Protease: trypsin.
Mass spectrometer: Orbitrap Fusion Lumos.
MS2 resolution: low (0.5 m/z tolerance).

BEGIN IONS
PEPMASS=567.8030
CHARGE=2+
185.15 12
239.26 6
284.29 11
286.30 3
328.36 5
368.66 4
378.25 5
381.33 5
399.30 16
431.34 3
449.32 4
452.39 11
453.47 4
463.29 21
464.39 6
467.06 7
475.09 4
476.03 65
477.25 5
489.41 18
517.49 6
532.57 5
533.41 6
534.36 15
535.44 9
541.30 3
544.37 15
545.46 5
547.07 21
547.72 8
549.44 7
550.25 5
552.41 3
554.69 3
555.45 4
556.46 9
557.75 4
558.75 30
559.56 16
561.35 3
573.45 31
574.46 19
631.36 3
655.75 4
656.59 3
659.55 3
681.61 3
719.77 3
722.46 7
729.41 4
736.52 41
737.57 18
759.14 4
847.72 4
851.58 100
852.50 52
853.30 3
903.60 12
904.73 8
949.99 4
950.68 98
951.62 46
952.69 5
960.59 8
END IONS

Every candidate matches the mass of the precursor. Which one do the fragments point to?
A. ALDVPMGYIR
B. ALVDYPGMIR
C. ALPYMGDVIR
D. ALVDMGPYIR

B fits best. b and y ions that find a matching peak: 9 for A, 13 for B, 8 for C and 11 for D.

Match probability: 99%
Peak annotations: {"851.58": "y7", "950.68": "y8", "476.03": "y8 2+", "852.50": "y7 iso1", "951.62": "y8 iso1", "736.52": "y6", "573.45": "y5", "558.75": "precursor-H2O 2+", "737.57": "y6 iso1", "399.30": "b4", "534.36": "a5", "544.37": "b5-H2O", "185.15": "b2", "284.29": "b3", "556.46": "y5-NH3", "960.59": "b9", "545.46": "b5-H2O iso1", "381.33": "b4-H2O", "555.45": "y5-H2O", "659.55": "b6"}